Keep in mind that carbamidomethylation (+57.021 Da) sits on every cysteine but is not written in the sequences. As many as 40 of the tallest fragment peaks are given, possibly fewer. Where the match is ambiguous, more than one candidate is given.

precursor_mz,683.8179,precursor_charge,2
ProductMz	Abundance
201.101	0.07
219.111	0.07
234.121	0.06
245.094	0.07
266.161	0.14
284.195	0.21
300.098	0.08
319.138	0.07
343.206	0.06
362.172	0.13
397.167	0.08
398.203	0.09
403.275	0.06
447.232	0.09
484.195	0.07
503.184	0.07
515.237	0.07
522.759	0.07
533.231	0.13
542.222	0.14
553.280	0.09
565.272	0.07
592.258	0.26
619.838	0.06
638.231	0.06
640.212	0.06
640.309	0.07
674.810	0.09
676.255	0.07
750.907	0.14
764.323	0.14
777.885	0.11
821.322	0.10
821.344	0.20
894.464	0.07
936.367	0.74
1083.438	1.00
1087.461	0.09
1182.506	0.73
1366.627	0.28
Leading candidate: AIVFDGSDDYHK [99%]
Modifications: none; Theoretical neutral mass: 1365.6201 Da; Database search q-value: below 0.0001; Source protein: D-xylonate dehydratase (xylD, Q9A9Z2); Species: Caulobacter vibrioides; Precursor neutral mass: 1365.621 Da; Stretches of unproven order: A1-I2, S7-D9, Y10-K12
Labelled peaks:
447.232,y3
764.323,y6
821.344,y7
936.367,y8
1083.438,y9
542.222,y9^2
1182.506,y10
284.195,b3
266.161,y2-H2O
674.810,parent-H2O^2
1366.627,parent
362.172,int. VFD

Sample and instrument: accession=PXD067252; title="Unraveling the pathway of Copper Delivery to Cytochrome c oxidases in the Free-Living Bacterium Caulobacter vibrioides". Sample species: Caulobacter vibrioides NA1000. Recorded for this sample: strain: NA1000; material: whole cells. Protease: trypsin. Which instrument? timsTOF Pro.